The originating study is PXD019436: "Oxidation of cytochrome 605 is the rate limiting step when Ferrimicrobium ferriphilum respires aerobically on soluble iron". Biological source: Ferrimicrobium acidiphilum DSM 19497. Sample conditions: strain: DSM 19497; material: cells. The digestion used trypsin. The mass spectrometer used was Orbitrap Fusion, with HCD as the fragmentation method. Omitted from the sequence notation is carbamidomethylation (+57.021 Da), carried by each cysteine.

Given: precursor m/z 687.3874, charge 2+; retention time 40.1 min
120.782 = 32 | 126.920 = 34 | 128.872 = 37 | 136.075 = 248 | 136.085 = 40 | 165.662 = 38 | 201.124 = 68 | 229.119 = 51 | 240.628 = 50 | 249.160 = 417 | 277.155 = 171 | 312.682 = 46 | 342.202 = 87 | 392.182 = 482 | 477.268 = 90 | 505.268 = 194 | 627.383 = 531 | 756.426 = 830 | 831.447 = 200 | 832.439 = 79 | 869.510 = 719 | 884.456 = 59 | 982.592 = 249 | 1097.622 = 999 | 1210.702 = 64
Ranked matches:
  YLDLIEPIIER [confident, 99%]
Precursor mass error: +0.0 ppm
Backbone bonds with an ion: 6 of 10
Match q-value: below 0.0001
Observed mass: 1372.760 Da
Annotation: imm. Y = 136.075 | internal LD-CO = 201.124 | internal LD = 229.119 | a2 = 249.160 | b2 = 277.155 | internal LDL = 342.202 | b3 = 392.182 | a4 = 477.268 | b4 = 505.268 | y5 = 627.383 | y6 = 756.426 | y7 = 869.510 | y8 = 982.592 | y9 = 1097.622 | y10 = 1210.702